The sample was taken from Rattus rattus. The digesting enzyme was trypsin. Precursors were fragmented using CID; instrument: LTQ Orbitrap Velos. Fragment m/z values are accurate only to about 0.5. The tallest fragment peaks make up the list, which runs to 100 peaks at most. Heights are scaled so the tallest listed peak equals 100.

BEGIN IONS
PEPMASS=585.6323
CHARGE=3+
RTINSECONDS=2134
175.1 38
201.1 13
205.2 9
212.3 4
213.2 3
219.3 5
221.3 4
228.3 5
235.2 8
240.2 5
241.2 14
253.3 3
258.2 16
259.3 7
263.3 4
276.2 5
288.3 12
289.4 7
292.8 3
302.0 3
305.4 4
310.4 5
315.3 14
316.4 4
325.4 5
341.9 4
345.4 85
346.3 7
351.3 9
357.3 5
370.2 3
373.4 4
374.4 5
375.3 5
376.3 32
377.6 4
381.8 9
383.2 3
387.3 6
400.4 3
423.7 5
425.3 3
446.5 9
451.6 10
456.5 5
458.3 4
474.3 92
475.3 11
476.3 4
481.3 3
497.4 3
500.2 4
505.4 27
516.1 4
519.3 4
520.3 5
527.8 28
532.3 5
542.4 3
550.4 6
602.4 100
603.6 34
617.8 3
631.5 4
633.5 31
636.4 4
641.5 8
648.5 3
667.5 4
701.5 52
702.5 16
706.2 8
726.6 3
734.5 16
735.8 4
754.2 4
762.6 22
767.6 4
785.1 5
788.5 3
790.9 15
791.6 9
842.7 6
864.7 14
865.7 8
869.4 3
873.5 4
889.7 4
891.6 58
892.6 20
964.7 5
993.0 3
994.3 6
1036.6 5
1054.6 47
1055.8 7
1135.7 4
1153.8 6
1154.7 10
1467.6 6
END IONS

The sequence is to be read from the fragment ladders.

The precursor, m/z 585.6323 with charge state 3+, has neutral mass 1753.875 Da.

y ions: C-terminus first, starting mass water plus a proton (19.018):
y1 175.1: +156.1 = R
y2 288.3: +113.2 = L/I
y3 345.4: +57.1 = G
y4 474.3: +128.9 = E
y5 602.4: +128.1 = Q
y6 701.5: +99.1 = V
y7 864.7: +163.2 = Y
From the final y ion to the whole peptide (MH+): 890.2 = a gap that this step does not resolve

With a proton (1.007) as the starting point, the b ladder from the N-terminus reads:
b1 376.3: +375.3 = A with the terminal +304.21
b2 505.4: +129.1 = E
b3 633.5: +128.1 = Q
b4 762.6: +129.1 = E
b5 891.6: +129.0 = E
b6 1054.6: +163.0 = Y
b7 1153.8: +99.2 = V

The peptide that matches is [+304.2054]-AEQEEYVQEGIR, with a calculated mass of 1753.879 Da. The mass differences alone cannot distinguish L from I.

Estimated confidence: 99%
Ions assigned:
175.1: y1
288.3: y2
345.4: y3
351.3: y6(2+)
376.3: b1
381.8: b4(2+)
446.5: b5(2+)
474.3: y4
475.3: y4 M+1
497.4: y8(2+)
505.4: b2
527.8: b6(2+)
602.4: y5
603.6: y5 M+1
633.5: b3
641.5: b8(2+)
701.5: y6
702.5: y6 M+1
706.2: b9(2+)
734.5: b10(2+) or a4
762.6: b4
790.9: b11(2+)
864.7: y7
865.7: y7 M+1
873.5: b5-H2O
891.6: b5
892.6: b5 M+1
1036.6: b6-H2O
1054.6: b6
1055.8: b6 M+1
1135.7: b7-H2O
1153.8: b7